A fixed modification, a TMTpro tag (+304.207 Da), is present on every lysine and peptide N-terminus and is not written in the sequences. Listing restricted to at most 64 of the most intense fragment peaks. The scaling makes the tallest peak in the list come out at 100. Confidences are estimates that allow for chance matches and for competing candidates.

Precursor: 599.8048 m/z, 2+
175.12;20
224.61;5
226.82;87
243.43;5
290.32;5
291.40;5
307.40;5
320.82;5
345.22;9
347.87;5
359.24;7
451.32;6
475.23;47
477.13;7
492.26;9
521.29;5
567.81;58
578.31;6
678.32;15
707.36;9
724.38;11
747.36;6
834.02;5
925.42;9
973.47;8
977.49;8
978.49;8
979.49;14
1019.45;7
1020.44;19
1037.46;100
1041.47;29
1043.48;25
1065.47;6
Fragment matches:
- y1, 175.12
- y3, 492.26
- y5, 678.32
- b2, 521.29
- b3, 578.31
- b4, 707.36
- b5, 925.42
- y3-NH3, 475.23
Sequences that fit:
1. SEGEW[Dioxidation]VR	fairly high
Modifications: dioxidation on W5
Error: -0.0 ppm
Backbone bonds with an ion: 5 of 6
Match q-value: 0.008
Protein's organism: Bdellovibrio bacteriovorus
Precursor neutral mass: 1197.595 Da
Residues the ladder does not order: S1-E2

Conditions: Digestion of the proteins employed trypsin. Instrument for these spectra: Orbitrap Fusion Lumos.